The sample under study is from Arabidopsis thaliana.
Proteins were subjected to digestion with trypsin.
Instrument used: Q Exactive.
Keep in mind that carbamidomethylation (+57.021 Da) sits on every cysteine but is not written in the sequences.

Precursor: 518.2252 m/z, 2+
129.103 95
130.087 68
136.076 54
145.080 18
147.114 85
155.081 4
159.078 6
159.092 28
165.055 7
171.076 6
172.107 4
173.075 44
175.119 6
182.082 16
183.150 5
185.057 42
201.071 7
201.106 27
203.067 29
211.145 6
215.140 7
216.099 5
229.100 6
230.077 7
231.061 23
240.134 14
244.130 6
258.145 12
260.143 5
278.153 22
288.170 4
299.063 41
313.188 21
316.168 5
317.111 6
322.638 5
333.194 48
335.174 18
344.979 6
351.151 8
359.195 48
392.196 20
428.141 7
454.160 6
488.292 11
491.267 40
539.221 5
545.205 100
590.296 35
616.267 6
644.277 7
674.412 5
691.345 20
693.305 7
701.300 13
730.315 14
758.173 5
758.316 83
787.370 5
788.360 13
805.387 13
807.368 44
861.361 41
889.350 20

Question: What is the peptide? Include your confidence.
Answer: DDNTAGEWK
Estimated confidence: high, 99%

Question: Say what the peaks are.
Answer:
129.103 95 y1-H2O
130.087 68 y1-NH3
136.076 54 ?
145.080 18 ?
147.114 85 y1
155.081 4 ?
159.078 6 ?
159.092 28 imm(W)
165.055 7 ?
171.076 6 ?
172.107 4 ?
173.075 44 ?
175.119 6 ?
182.082 16 ?
183.150 5 ?
185.057 42 ?
201.071 7 ?
201.106 27 ?
203.067 29 a2
211.145 6 ?
215.140 7 ?
216.099 5 ?
229.100 6 ?
230.077 7 ?
231.061 23 b2
240.134 14 ?
244.130 6 ?
258.145 12 ?
260.143 5 ?
278.153 22 ?
288.170 4 ?
299.063 41 ?
313.188 21 ?
316.168 5 y2-NH3
317.111 6 a3
322.638 5 ?
333.194 48 y2
335.174 18 ?
344.979 6 ?
351.151 8 ?
359.195 48 ?
392.196 20 ?
428.141 7 b4-H2O
454.160 6 ?
488.292 11 ?
491.267 40 ?
539.221 5 ?
545.205 100 ?
590.296 35 y5
616.267 6 ?
644.277 7 ?
674.412 5 ?
691.345 20 y6
693.305 7 ?
701.300 13 ?
730.315 14 ?
758.173 5 ?
758.316 83 ?
787.370 5 y7-H2O
788.360 13 y7-NH3
805.387 13 y7
807.368 44 ?
861.361 41 ?
889.350 20 ?